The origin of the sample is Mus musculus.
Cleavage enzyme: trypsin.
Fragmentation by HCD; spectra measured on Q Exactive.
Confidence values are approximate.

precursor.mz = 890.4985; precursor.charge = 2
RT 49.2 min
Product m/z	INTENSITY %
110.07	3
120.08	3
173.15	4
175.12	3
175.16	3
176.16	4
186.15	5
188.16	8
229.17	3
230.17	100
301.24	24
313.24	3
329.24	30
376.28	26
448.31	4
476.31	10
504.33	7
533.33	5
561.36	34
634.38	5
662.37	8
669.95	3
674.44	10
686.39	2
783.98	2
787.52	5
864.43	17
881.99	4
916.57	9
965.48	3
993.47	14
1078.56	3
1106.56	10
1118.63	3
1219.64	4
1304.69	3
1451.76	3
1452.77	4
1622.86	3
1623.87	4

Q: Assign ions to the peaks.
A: y1 (376.28), y2 (504.33), y3 (561.36), y4 (674.44), y5 (787.52), y6 (916.57), y8 (1118.63), y10 (1304.69), y11 (1451.76), b1 (329.24), b2 (476.31), b3 (533.33), b4 (662.37), b6 (864.43), b7 (993.47), b8 (1106.56), b9 (1219.64), a1 (301.24), a2 (448.31), a4 (634.38), a7 (965.48), a8 (1078.56), precursor-17^2+ (881.99), immonium F (120.08), intact tag (230.17), y11 isotope (1452.77)

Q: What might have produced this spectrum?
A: [+229.1629]-VFGESDELIGQK[+229.1629] (prob. 99%)

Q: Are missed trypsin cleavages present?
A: None present.